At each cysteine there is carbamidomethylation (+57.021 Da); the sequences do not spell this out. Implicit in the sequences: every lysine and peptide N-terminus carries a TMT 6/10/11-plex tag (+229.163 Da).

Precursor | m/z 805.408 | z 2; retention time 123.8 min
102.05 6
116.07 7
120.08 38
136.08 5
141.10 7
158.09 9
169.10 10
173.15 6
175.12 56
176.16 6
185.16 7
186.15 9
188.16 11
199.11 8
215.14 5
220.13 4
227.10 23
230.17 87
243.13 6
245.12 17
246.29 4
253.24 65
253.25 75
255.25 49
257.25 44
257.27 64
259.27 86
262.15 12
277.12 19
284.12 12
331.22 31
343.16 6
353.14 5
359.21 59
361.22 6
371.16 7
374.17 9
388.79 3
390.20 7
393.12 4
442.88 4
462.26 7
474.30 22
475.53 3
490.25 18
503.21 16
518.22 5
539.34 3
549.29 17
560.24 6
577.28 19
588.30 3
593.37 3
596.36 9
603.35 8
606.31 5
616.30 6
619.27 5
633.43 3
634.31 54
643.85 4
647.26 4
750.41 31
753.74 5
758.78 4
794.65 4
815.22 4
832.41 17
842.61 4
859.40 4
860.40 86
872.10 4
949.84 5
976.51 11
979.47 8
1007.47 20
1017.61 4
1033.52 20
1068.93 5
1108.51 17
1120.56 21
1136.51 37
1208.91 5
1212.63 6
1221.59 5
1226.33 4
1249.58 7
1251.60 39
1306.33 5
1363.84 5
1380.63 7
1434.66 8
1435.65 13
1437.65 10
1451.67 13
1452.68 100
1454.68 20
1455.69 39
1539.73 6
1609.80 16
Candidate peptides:
- EMSGPEFELVSR - near certain, 99%
Elemental formula: C67[13C]4H113N16[15N]O23S; Monoisotopic mass: 1608.8020 Da; Bond coverage: 10 of 11; Precursor neutral mass: 1608.801 Da; Order not fixed by the main ion series: P5-E6
Identified fragments:
175.12 → y1 +R
262.15 → y2 +S
361.22 → y3 +V
474.30 → y4 +L
603.35 → y5 +E
750.41 → y6 +F
976.51 → y8 +PE
1033.52 → y9 +G
1120.56 → y10 +S
1251.60 → y11 +M
359.21 → b1 +E
490.25 → b2 +M
577.28 → b3 +S
634.31 → b4 +G
860.40 → b6 +PE
1007.47 → b7 +F
1136.51 → b8 +E
158.09 → y1-NH3
245.12 → y2-NH3
616.30 → b4-H2O
331.22 → a1
462.26 → a2
549.29 → a3
606.31 → a4
832.41 → a6
979.47 → a7
1108.51 → a8
1609.80 → precursor
284.12 → int(GPE)
371.16 → int(SGPE)
374.17 → int(PEF)
390.20 → int(FEL)
503.21 → int(PEFE)
102.05 → imm. E
120.08 → imm. F
230.17 → whole tag

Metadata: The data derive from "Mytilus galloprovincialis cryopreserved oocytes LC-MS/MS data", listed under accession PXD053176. Derived from Mytilus galloprovincialis. The sample: material: oocytes; multiplexed conditions: seawater control, DMSO 1.5 M, ethylene glycol 1.5 M, each cryoprotectant with flash freezing or monitored slow freezing; fraction: 3. The proteins had been digested by trypsin. The measurements were made on LTQ Orbitrap Elite.